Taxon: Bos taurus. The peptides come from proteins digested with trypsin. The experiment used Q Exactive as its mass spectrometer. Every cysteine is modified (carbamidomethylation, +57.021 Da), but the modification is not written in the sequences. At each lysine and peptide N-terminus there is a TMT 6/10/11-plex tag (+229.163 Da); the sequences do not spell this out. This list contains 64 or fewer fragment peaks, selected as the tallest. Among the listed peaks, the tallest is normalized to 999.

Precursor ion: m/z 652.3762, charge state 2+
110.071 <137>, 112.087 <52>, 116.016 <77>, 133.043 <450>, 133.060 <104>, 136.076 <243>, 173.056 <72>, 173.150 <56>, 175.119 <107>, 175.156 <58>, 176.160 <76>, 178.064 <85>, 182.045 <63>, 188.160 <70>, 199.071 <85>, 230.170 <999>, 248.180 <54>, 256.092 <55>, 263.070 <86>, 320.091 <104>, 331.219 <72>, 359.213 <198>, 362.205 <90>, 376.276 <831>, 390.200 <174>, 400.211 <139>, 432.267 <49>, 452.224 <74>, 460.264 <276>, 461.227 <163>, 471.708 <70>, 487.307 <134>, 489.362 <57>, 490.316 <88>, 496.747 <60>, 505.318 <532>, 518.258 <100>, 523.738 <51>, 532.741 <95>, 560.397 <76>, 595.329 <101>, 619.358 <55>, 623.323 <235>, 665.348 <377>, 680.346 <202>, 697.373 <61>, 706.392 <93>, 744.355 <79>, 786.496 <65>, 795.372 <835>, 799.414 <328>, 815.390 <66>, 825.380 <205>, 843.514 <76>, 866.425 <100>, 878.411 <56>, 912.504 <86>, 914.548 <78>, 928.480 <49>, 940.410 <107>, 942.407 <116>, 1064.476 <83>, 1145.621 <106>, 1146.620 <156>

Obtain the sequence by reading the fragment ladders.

Neutral precursor mass: 1302.738 Da, from m/z 652.3762 at charge 2+.

y ions: C-terminus first, starting mass water plus a proton (19.018):
y1 376.276: +357.258 = K(+229.16)
y2 489.362: +113.086 = L/I
y3 560.397: +71.035 = A
y5 786.496: +226.099 = a gap (could be E + P, in either order)
y6 843.514: +57.018 = G
y7 914.548: +71.034 = A
Last y -> MH+ (whole peptide): 389.20 = C(+57.02) with the terminal +229.16

b ladder as read from the N-terminus, with a proton (1.007) as the base:
b1 390.200: +389.193 = C(+57.02) with the terminal +229.16
b(n) 518.258: +128.058 = a gap (could be Q, or A + G, in either order)
b(n) 744.355: +226.097 = a gap (could be E + P, in either order)
b(n) 815.390: +71.035 = A
b(n) 928.480: +113.090 = L/I
What is left from the last b ion to MH+ less water: 357.25 = K(+229.16)

Combined: CAG[226.097 Da]ALK. These steps give only the mass of each gap. Any L could be I.

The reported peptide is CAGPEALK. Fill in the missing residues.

PE accounts for the 226.097 gap (calc. 226.095).
The whole peptide comes to 1302.737 Da, against 1302.738 measured.

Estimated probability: 0.99
Interpreted peaks: 133.043 C(cam) immonium; 230.170 whole tag; 362.205 a1+; 376.276 y1+; 390.200 b1+; 489.362 y2+; 518.258 b3+; 560.397 y3+; 744.355 b5+; 786.496 y5+; 815.390 b6+; 843.514 y6+; 914.548 y7+; 928.480 b7+